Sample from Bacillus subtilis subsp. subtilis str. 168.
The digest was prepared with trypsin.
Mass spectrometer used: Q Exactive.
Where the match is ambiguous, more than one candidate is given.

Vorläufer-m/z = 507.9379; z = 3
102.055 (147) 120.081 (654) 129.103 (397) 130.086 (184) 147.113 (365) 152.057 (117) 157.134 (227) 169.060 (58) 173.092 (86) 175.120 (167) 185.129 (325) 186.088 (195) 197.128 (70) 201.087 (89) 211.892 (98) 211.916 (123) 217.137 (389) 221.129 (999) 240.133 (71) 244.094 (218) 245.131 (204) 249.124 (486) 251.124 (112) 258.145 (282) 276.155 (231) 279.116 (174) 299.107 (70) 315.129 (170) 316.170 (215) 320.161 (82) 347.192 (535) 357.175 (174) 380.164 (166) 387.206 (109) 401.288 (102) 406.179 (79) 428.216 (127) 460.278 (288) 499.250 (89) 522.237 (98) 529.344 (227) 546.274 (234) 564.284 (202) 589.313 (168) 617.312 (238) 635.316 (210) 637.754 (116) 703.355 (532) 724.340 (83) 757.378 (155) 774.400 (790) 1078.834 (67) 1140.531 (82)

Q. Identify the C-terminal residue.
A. Lysine (K)

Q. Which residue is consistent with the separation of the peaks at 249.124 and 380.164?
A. It works out to 131.040, which fits methionine (M) (residue mass 131.040).

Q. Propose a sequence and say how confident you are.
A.
* TFMLAAIANELAEK - 0.99

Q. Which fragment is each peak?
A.
147.113 y1
276.155 y2
347.192 y3
460.278 y4
589.313 y5
703.355 y6
774.400 y7
249.124 b2
380.164 b3
564.284 b5
635.316 b6
129.103 y1-H2O
130.086 y1-NH3
258.145 y2-H2O
757.378 y7-NH3
546.274 b5-H2O
617.312 b6-H2O
221.129 a2
157.134 internal-LA-CO
173.092 internal-AE-CO
185.129 internal-LA
186.088 internal-AN
201.087 internal-AE
217.137 internal-ML-CO
244.094 internal-NE
245.131 internal-ML
279.116 internal-FM
315.129 internal-ANE
316.170 internal-MLA
357.175 internal-NEL
387.206 internal-MLAA
428.216 internal-IANE
102.055 imm. E
120.081 imm. F

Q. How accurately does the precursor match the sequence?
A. m/z (calc) = 507.9376; error = +0.7 ppm.

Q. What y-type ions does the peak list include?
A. y1, y2, y3, y4, y5, y6 and y7.